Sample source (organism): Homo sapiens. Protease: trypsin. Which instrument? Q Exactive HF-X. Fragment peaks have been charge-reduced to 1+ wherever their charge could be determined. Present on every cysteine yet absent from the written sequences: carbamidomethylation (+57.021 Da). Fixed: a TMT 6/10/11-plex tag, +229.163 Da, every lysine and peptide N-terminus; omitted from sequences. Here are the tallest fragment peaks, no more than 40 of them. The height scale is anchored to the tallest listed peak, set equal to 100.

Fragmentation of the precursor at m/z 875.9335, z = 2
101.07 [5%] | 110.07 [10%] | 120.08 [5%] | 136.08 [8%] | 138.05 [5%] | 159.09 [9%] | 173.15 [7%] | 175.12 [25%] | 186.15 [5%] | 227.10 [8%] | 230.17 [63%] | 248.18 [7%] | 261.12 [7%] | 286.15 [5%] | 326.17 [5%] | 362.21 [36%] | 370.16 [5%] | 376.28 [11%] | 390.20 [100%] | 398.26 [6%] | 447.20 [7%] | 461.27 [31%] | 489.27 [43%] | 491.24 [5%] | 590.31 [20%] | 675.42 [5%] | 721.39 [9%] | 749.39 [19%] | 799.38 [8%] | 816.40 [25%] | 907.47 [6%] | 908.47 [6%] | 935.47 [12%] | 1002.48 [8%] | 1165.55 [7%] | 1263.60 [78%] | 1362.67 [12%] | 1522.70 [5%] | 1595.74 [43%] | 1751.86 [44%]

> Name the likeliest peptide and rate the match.
  CVPYWPEVGMQR	confident

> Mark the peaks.
- y1, 175.12
- y4, 491.24
- y5, 590.31
- y7, 816.40
- y8, 1002.48
- y9, 1165.55
- b1, 390.20
- b2, 489.27
- b4, 749.39
- b5, 935.47
- y2-NH3, 286.15
- y7-NH3, 799.38
- a1, 362.21
- a2, 461.27
- a4, 721.39
- a5, 907.47
- internal PE, 227.10
- internal PY, 261.12
- internal PEV, 326.17
- internal PYW, 447.20
- Q immonium, 101.07
- Y immonium, 136.08
- W immonium, 159.09
- cleaved tag, 230.17
- a5 iso1, 908.47